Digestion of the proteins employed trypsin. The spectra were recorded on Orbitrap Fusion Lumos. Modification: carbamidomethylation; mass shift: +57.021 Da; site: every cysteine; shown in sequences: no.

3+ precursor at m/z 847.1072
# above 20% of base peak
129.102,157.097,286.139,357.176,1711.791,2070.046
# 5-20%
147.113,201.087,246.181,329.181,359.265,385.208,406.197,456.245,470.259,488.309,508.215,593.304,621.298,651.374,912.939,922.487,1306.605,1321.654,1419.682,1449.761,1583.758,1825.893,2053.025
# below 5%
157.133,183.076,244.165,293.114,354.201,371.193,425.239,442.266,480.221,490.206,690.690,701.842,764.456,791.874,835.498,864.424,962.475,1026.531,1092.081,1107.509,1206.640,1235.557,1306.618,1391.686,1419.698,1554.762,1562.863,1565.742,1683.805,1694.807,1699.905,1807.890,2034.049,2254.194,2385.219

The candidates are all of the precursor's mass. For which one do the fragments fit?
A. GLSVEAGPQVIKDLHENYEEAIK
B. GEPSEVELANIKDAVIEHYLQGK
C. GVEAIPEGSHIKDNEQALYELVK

(C)
Matched b and y ions by option: 1 for A, 1 for B and 20 for C.

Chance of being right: 99%
Marked peaks: 147.11 = y1 | 246.18 = y2 | 359.27 = y3 | 488.31 = y4 | 651.37 = y5 | 764.46 = y6 | 835.50 = y7 | 1206.64 = y10 | 1321.65 = y11 | 1449.76 = y12 | 1562.86 = y13 | 1699.91 = y14 | 922.49 = y16++ | 2070.05 = y18 | 1092.08 = y19++ | 2254.19 = y20 | 157.10 = b2 | 286.14 = b3 | 357.18 = b4 | 470.26 = b5 | 2053.03 = y18-NH3 | 1026.53 = y18-H2O++ | 129.10 = a2 | 329.18 = a4 | 442.27 = a5 | 183.08 = int(EA-H2O) | 201.09 = int(EA) | 293.11 = int(YE) | 406.20 = int(LYE) | 508.22 = int(PEGSH) | 621.30 = int(PEGSHI)